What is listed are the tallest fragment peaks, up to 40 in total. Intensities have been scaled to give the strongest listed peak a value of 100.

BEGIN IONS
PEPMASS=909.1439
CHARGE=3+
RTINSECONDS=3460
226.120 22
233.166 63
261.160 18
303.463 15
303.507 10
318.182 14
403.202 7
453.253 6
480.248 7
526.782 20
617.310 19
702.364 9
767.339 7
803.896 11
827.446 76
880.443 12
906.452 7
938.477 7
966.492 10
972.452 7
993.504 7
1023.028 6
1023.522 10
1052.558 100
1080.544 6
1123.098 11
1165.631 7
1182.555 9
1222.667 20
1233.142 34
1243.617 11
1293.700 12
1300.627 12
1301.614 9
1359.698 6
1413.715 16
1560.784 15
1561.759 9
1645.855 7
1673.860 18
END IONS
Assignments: 480.248 [y4]; 617.310 [y5 +H]; 827.446 [y7 +PI]; 1052.558 [y9 +PQ]; 526.782 [y9^2]; 1165.631 [y10 +L]; 1222.667 [y11 +G]; 1293.700 [y12 +A]; 1023.028 [y19^2]; 1123.098 [y21^2 +SL]; 1233.142 [y23^2 +GY]; 261.160 [b2 +FI]; 318.182 [b3 +G]; 966.492 [b9]; 1560.784 [b15]; 1673.860 [b16 +L]; 938.477 [y8-17]; 1301.614 [b12-18]; 233.166 [a2]; 1645.855 [a16]; 226.120 [PQ internal]; 702.364 [PQPIHE internal]; 1023.522 [y19^2 M+1]
Match: FIGYSLIGDHESLAGLPQPIHEGFK, 90%
Modified residues: none | Theoretical neutral mass: 2724.3912 Da | Mass error: +6.9 ppm | Matched intensity: 76% | Cleavages seen: 12 of 24 | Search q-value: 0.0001 | From protein: AT25231p (Strip, Q8IRD5) | Species: Drosophila melanogaster | Neutral mass: 2724.410 Da

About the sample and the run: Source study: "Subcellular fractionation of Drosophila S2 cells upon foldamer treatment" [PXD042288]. In terms of species, the sample is from Drosophila melanogaster. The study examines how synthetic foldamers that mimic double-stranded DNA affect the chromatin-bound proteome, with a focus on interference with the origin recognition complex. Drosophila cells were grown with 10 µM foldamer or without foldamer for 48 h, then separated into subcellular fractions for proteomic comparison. Sample details: material: cultured cells; medium: Schneider's Drosophila medium; time: 48 h. Protease: trypsin. Precursors were fragmented using HCD; instrument: Q Exactive HF.